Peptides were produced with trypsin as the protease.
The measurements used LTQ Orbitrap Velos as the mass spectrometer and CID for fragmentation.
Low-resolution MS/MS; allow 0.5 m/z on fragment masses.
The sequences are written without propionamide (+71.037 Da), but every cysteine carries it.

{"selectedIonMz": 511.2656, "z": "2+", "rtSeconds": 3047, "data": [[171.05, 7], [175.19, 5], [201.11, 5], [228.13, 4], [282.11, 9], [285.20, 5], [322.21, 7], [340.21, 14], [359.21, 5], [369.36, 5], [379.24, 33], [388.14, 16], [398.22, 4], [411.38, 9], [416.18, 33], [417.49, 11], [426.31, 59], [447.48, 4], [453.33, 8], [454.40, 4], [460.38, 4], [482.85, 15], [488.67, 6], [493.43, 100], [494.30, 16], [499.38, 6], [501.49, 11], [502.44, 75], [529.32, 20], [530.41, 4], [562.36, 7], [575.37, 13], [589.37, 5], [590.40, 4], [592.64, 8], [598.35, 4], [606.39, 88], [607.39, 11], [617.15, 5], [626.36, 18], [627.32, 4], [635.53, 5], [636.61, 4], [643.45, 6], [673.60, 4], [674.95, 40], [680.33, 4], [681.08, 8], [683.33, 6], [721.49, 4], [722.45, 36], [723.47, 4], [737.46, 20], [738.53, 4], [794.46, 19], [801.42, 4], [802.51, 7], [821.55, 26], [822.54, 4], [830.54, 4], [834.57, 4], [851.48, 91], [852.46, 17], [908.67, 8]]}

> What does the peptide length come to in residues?
The peptide has 10 residues.

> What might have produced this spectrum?
GLGGMLNGFR
How sure: 0.99
Next best: nothing close

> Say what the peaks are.
175.19 y1, 228.13 b3, 285.20 b4, 322.21 y2, 369.36 y6++, 379.24 y3, 398.22 b5-H2O, 416.18 b5, 426.31 y8++, 482.85 y9++, 493.43 y4, 494.30 y4 13C, 502.44 prec-H2O++, 529.32 b6, 530.41 b6 13C, 589.37 y5-NH3, 606.39 y5, 607.39 y5 13C, 626.36 b7-NH3, 627.32 b7-NH3 13C, 643.45 b7, 683.33 b8-NH3, 737.46 y6, 738.53 y6 13C, 794.46 y7, 851.48 y8, 852.46 y8 13C

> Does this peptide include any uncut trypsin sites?
No missed sites.

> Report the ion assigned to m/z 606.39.
m/z 606.39, ion y5, the last 5 residues (LNGFR), charge 1+.

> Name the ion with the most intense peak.
The m/z 493.43 peak is y4, meaning the last 4 residues (NGFR), charge 1+.

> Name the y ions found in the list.
y1, y2, y3, y4, y5, y6, y7, y8 and y9.